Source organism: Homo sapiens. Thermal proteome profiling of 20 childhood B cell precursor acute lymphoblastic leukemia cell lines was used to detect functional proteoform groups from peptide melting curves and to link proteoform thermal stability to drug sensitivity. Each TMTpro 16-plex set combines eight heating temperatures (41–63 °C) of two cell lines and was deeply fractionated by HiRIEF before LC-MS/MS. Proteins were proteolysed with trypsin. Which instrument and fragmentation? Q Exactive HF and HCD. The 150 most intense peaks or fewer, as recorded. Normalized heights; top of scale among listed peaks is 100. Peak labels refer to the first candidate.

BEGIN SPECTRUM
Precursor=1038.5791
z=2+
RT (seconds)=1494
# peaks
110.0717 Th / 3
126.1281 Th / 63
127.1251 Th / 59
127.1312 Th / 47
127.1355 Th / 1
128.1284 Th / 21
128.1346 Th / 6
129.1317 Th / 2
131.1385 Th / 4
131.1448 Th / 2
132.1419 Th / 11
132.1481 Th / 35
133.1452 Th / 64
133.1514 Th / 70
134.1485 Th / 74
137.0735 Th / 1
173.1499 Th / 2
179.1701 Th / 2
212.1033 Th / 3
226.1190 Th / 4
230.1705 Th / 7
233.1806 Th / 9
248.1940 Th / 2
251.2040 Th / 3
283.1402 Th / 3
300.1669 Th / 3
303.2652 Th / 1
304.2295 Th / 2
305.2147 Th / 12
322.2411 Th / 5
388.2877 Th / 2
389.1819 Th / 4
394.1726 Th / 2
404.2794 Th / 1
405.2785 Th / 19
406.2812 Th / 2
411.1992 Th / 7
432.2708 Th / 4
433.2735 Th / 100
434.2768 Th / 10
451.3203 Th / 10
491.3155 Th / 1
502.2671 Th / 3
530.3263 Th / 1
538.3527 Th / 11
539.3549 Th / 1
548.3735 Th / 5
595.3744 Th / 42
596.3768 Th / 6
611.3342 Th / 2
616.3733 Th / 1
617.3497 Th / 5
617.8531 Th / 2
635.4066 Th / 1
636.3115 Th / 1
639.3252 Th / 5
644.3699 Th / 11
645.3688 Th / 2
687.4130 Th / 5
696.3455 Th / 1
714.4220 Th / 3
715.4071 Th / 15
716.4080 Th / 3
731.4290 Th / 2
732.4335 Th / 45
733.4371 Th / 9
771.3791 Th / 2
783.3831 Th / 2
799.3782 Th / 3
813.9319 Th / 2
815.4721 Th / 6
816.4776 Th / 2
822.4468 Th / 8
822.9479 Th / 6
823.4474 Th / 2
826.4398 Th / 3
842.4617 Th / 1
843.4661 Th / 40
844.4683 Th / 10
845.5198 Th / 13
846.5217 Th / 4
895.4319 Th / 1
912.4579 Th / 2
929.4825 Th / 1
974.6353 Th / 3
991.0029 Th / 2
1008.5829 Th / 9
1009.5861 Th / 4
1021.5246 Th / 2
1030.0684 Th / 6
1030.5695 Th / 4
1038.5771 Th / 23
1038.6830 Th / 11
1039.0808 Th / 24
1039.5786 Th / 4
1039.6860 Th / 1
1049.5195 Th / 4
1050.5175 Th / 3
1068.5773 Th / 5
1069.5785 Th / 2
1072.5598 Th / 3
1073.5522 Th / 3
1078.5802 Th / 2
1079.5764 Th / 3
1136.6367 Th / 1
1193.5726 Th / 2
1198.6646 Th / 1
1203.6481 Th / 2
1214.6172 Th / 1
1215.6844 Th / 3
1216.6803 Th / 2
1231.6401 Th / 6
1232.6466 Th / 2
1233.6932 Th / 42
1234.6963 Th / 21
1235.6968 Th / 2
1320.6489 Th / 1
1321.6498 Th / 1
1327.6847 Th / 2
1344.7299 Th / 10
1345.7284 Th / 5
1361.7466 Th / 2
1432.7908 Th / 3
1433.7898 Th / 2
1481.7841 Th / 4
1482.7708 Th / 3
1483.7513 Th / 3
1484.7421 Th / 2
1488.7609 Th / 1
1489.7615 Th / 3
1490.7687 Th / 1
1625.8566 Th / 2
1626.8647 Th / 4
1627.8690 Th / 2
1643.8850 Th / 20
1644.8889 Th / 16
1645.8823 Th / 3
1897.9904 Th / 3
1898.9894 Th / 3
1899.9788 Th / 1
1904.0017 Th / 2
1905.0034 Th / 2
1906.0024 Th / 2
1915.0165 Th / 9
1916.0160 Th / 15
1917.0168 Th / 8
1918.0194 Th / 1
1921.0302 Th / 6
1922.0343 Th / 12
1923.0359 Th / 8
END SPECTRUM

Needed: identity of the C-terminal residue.
K = lysine.

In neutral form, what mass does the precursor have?
Subtract 1.00728 from the m/z and multiply the result by 2: 2075.144 Da.

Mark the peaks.
433.2735 b1, 134.1485 tag reporter, 133.1514 tag reporter, 133.1452 tag reporter, 126.1281 tag reporter, 127.1251 tag reporter, 127.1312 tag reporter, 732.4335 y4, 1233.6932 y8, 595.3744 y3, 843.4661 b5, 132.1481 tag reporter, 1039.0808 precursor 2+ iso1, 1038.5771 precursor 2+, 1234.6963 y8 iso1, 128.1284 tag reporter, 1643.8850 y12, 405.2785 a1, 1644.8889 y12 iso1, 715.4071 b4, 845.5198 y5, 305.2147 whole tag, 644.3699 b3, 132.1419 tag reporter, 538.3527 y2, 434.2768 b1 iso1, 844.4683 b5 iso1, 451.3203 y1, 1344.7299 b9, 1008.5829 y6, 733.4371 y4 iso1, 822.4468 y12 2+, 411.1992 internal-PNAQ, 128.1346 tag reporter, 815.4721 a5, 822.9479 y12 2+ iso1, 1030.0684 precursor-NH3 2+, 596.3768 y3 iso1, 1231.6401 b8, 1345.7284 b9 iso1, 687.4130 a4, 1068.5773 b7, 617.3497 y8 2+, 639.3252 internal-PQYLH, 389.1819 internal-PQY, 1039.5786 precursor 2+ iso2, 846.5217 y5 iso1, 131.1385 tag reporter, 226.1190 internal-QP, 1030.5695 precursor-NH3 2+ iso1, 1009.5861 y6 iso1, 1626.8647 y12-NH3, 1481.7841 b10, 283.1402 internal-PNA, 502.2671 internal-PQYL, 714.4220 y4-H2O, 826.4398 b5-NH3, 110.0717 immonium H, 1432.7908 y10, 716.4080 b4 iso1, 212.1033 internal-PN, 1215.6844 y8-H2O, 1645.8823 y12 iso2, 129.1317 tag reporter, 1235.6968 y8 iso2, 406.2812 a1 iso1, 1627.8690 y12-NH3 iso1, 617.8531 y8 2+ iso1, 816.4776 a5 iso1, 1232.6466 b8 iso1, 1203.6481 a8, 823.4474 y12 2+ iso2, 813.9319 y12-NH3 2+, 1069.5785 b7 iso1, 1433.7898 y10 iso1, 131.1448 tag reporter, 1216.6803 y8-H2O iso1, 1361.7466 y9, 645.3688 b3 iso1, 696.3455 internal-PQYLHG, 1136.6367 y7, 1214.6172 b8-NH3, 539.3549 y2 iso1, 616.3733 a3, 636.3115 internal-PNAQPQ, 530.3263 b2, 127.1355 tag reporter

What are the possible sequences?
1. [+304.2071]-QPNAQPQYLHGSK[+304.2071] 0.99

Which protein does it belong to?
Cytoplasmic FMR1-interacting protein 1 (CYFIP1, Q7L576), residues 880 to 892.

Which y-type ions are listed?
y1, y2, y3, y4, y5, y6, y7, y8, y9, y10 and y12.

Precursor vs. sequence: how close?
The calculated m/z is 1038.5777, so the error is +1.3 ppm.